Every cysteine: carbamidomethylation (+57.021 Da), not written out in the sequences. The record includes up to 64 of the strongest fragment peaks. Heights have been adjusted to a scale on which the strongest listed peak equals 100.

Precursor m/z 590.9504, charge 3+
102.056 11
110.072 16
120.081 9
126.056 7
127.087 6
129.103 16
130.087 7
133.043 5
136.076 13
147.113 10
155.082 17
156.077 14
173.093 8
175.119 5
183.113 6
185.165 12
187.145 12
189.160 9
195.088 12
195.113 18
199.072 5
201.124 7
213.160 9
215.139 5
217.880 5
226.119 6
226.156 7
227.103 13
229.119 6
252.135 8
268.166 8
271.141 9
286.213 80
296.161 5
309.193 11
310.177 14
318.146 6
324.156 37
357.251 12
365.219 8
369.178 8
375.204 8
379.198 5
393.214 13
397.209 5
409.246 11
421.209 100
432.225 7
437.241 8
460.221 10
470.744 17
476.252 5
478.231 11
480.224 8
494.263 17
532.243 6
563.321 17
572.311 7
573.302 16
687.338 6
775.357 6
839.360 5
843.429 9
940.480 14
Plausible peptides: {"LDK[GG]ACEPGVDYVYK": 0.99}
Modified residues: a diglycine remnant of ubiquitin on K3; Chemical formula: C78H119N19O26S; Theoretical neutral mass: 1769.8294 Da; Mass error: -0.0 ppm; Matched intensity: 19%
Fragment assignments: 102.056 imm E, 129.103 y1-H2O, 130.087 y1-NH3, 133.043 imm C(cam), 136.076 imm Y, 147.113 y1, 201.124 a2, 229.119 b2, 310.177 y2, 409.246 y3, 470.744 y8 2+, 572.311 y4, 687.338 y5, 843.429 y7, 940.480 y8

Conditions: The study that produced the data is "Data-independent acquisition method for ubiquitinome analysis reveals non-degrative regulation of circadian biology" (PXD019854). Sample origin: Homo sapiens. The study develops a data-independent acquisition workflow for antibody-enriched diGly (ubiquitin remnant) peptides and applies it to TNF signaling and the circadian ubiquitinome in human cell lines. Conditions of this sample: strain: U2OS; material: cells; treatment: MG132 (proteasome inhibitor); dose: 10 µM; time: 4 h; medium: DMEM with 10% fetal bovine serum; extract: diGly (K-ε-GG) antibody enrichment; fraction: pool P2. The peptides result from digestion with trypsin. How were the spectra acquired? On Q Exactive, using HCD.